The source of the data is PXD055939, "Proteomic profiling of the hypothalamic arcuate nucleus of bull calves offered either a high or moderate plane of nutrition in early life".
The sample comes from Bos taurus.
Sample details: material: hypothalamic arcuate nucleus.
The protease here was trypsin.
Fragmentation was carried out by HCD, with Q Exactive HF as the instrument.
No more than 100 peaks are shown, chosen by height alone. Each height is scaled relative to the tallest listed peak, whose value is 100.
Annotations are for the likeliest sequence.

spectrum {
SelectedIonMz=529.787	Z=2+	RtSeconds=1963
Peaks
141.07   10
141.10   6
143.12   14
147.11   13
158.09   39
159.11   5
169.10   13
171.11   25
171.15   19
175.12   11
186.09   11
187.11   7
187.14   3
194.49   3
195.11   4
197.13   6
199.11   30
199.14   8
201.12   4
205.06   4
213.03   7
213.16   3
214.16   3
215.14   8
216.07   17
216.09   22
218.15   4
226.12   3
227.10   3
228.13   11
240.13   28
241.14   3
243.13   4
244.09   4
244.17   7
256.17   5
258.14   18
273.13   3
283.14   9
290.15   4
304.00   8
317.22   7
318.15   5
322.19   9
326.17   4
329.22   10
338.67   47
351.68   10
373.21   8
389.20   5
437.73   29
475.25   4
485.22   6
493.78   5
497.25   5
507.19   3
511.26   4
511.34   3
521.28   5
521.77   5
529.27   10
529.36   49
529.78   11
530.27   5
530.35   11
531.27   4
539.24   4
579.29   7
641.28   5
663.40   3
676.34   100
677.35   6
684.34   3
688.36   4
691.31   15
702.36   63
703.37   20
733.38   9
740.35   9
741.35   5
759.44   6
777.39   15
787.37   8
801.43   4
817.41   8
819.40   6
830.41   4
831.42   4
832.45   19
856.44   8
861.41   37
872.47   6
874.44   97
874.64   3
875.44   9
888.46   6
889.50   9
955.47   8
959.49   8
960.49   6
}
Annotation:
ion	m/z
y1 +K	147.11
y2 +A	218.15
y7	702.36
y7++	351.68
y8 +V	801.43
y9 +A	872.47
b2 +VS	187.11
b3 +A	258.14
y2-NH3	201.12
b2-H2O	169.10
b3-H2O	240.13
a2	159.11
b3-H2O isotope	241.14
y7 isotope	703.37
Rank 1: VSAVPANMAAK
P(correct): 99%
Modified residues: none | Elemental formula: C45H79N13O14S | Theoretical neutral mass: 1057.5590 Da | Explained intensity: 17% | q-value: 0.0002 | Protein match: Zinc finger RNA-binding protein (ZFR, A0AAA9RZ48) | Species: Bos taurus | Precursor neutral mass: 1057.559 Da
Probably co-isolated: NAPTPQEFR, charge 2, m/z 530.26; its peaks: y1 175.12, b2 186.09, b3 283.14, y2 322.19, y4 579.29, y5 676.34, y6 777.39, y7 874.44